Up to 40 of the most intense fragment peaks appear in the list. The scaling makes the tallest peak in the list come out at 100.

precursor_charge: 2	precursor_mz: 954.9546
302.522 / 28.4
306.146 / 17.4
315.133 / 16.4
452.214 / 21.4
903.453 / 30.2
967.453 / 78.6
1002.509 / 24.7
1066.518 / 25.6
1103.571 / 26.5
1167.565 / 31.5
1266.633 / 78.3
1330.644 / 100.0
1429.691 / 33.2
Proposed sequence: SSTGFVYTVSTM(+15.99)GITGER
Confidence: 0.90
Modified residues: oxidation on M12; Monoisotopic mass: 1907.8935 Da; Error: +0.6 ppm; Intensity explained: 85%; Backbone bonds with an ion: 5 of 17; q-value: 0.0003; Protein match: Tryptophan synthase alpha chain (trpA, A0AAJ5VEB7); Neutral mass: 1907.895 Da; Order not fixed by the main ion series: S1-F5, S10-R18
Annotation:
  306.146 TGF internal
  315.133 b4-H2O
  903.453 y9-CH4SO
  967.453 y9
  1066.518 y10
  1103.571 y11-CH4SO
  1167.565 y11
  1266.633 y12-CH4SO
  1330.644 y12
  1429.691 y13

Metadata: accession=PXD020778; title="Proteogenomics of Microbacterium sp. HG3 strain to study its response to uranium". Organism(s): Microbacterium sp. Recorded for this sample: strain: HG3. The enzyme used for digestion was trypsin. The spectra were recorded on Q Exactive HF.